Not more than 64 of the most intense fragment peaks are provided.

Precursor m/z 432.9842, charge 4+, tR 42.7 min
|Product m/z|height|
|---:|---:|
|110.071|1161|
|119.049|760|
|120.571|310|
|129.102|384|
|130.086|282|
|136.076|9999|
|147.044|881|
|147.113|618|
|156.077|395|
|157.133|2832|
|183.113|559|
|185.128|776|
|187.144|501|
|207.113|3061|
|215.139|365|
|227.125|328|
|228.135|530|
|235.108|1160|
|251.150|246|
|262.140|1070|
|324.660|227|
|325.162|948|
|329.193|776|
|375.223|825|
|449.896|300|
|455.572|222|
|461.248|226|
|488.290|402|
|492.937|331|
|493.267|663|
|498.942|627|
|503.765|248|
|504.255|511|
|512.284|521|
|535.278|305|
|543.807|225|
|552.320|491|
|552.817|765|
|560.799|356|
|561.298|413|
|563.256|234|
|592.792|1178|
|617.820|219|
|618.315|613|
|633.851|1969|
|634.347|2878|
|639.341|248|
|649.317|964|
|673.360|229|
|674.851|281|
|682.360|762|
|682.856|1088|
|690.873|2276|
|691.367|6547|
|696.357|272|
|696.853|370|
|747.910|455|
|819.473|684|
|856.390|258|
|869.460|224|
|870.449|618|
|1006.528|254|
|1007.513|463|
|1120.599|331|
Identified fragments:
imm Y: 136.076
y11^2: 691.367
a2: 207.113
y10^2 isotope: 634.347
internal-AL-28: 157.133
y10^2: 633.851
imm H: 110.071
b2: 235.108
y11-17^2: 682.856
y2: 262.140
y3: 375.223
internal-AL: 185.128
y11-18^2: 682.360
y7: 819.473
y12^3: 498.942
y1: 147.113
y4: 512.284
b8^2: 504.255
y9^2: 552.320
y12^2: 747.910
y8^2: 488.290
y1-18: 129.102
y1-17: 130.086
internal-LH: 251.150
internal-N[Deamidated]YQR: 563.256
y11^3: 461.248
y9-17^2: 543.807
ID: YALN[Deamidated]YQRPPLHIDK, probability 0.65 / YALNYQ[Deamidated]RPPLHIDK, probability 0.20 / YALNYQRPPLHIDK with an M+1 precursor, probability 0.10
Taxon: Caenorhabditis elegans
Precursor neutral mass: 1727.908 Da

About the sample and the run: Species of origin: Caenorhabditis elegans. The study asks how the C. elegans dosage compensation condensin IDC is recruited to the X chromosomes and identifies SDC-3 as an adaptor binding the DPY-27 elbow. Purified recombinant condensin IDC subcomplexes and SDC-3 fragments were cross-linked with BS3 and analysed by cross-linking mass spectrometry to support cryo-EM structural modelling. Conditions of this sample: treatment: BS3 cross-linking; dose: 0.5 mM BS3; extract: in-gel trypsin digest of cross-linked bands. For digestion, trypsin was used. Recorded on Orbitrap Ascend.